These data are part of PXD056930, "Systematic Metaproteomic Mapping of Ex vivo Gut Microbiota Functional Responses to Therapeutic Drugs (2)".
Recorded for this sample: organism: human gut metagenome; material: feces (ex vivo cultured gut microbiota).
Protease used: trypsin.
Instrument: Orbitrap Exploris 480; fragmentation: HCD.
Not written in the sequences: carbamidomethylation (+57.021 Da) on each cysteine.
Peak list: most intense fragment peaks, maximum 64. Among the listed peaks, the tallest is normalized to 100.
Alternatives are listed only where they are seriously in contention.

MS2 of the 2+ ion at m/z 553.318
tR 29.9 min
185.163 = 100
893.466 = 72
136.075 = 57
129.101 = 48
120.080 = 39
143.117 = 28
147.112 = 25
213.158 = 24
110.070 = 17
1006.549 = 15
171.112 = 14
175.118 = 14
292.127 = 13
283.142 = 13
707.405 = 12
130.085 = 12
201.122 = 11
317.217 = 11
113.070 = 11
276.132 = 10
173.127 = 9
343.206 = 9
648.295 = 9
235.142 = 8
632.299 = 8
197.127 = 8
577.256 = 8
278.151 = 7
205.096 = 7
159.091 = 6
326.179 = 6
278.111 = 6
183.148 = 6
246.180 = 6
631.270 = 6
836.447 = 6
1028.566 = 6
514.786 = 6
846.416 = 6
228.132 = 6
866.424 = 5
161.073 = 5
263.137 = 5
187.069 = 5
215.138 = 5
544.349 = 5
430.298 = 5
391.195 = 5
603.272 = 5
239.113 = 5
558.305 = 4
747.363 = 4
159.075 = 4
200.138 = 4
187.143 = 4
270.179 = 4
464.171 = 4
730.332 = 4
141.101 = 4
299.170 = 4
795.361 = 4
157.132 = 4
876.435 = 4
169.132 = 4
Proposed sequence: VLGEYNLAVK
Reliability: confident, 99%
Modifications: none
Molecular formula: C51H84N12O15
Matched intensity: 60%
Backbone bonds with an ion: 8 of 9
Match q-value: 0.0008
Order taken from the database: Y5-N6
Assigned peaks: 129.101 is y1-H2O | 130.085 is y1-NH3 | 136.075 is Imm-Y | 143.117 is int LG-CO | 147.112 is y1 | 159.075 is int GE-CO | 171.112 is int LG | 185.163 is a2 | 187.069 is int GE | 200.138 is int NL-CO | 213.158 is b2 | 228.132 is int NL | 246.180 is y2 | 270.179 is b3 | 278.111 is int YN | 299.170 is int NLA | 317.217 is y3 | 391.195 is int YNL | 430.298 is y4 | 707.405 is y6 | 836.447 is y7 | 876.435 is y8-NH3 | 893.466 is y8 | 1006.549 is y9